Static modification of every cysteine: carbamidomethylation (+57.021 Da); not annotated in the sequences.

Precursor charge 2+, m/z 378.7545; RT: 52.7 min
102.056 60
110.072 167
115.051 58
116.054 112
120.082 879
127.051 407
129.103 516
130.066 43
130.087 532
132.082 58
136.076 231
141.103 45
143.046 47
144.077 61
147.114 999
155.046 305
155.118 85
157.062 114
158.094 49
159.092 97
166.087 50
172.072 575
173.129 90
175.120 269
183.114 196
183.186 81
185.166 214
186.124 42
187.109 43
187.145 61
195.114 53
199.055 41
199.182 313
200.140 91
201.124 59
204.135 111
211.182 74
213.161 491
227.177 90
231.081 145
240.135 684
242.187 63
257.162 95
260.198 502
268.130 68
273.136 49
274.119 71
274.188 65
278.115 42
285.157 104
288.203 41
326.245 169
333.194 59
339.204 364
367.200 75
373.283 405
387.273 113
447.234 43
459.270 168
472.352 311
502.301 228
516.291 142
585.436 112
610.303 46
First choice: GNIVLIK (very high)
Theoretical neutral mass: 755.4905 Da | Precursor error: +5.2 ppm | Matched intensity: 41% | Backbone bonds with an ion: 5 of 6 | Species: Candida albicans | Observed mass: 755.494 Da
Interpreted peaks:
102.056 60 ?
110.072 167 ?
115.051 58 ?
116.054 112 ?
120.082 879 ?
127.051 407 ?
129.103 516 y1-H2O
130.066 43 ?
130.087 532 y1-NH3
132.082 58 ?
136.076 231 ?
141.103 45 ?
143.046 47 ?
144.077 61 a2
147.114 999 y1
155.046 305 b2-NH3
155.118 85 ?
157.062 114 ?
158.094 49 ?
159.092 97 ?
166.087 50 ?
172.072 575 b2
173.129 90 ?
175.120 269 ?
183.114 196 ?
183.186 81 ?
185.166 214 ?
186.124 42 ?
187.109 43 ?
187.145 61 ?
195.114 53 ?
199.055 41 ?
199.182 313 ?
200.140 91 ?
201.124 59 ?
204.135 111 ?
211.182 74 ?
213.161 491 ?
227.177 90 ?
231.081 145 ?
240.135 684 ?
242.187 63 y2-H2O
257.162 95 a3
260.198 502 y2
268.130 68 b3-NH3
273.136 49 ?
274.119 71 ?
274.188 65 ?
278.115 42 ?
285.157 104 b3
288.203 41 ?
326.245 169 int(IVL)
333.194 59 ?
339.204 364 ?
367.200 75 b4-NH3
373.283 405 y3
387.273 113 ?
447.234 43 ?
459.270 168 ?
472.352 311 y4
502.301 228 ?
516.291 142 ?
585.436 112 y5
610.303 46 ?

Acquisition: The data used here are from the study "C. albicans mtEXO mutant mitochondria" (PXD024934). Sample organism: Candida albicans. Recorded for this sample: material: isolated mitochondria; extract: FASP trypsin digest. Cleavage enzyme: trypsin. Note that the data were acquired on LTQ Orbitrap Elite with HCD fragmentation.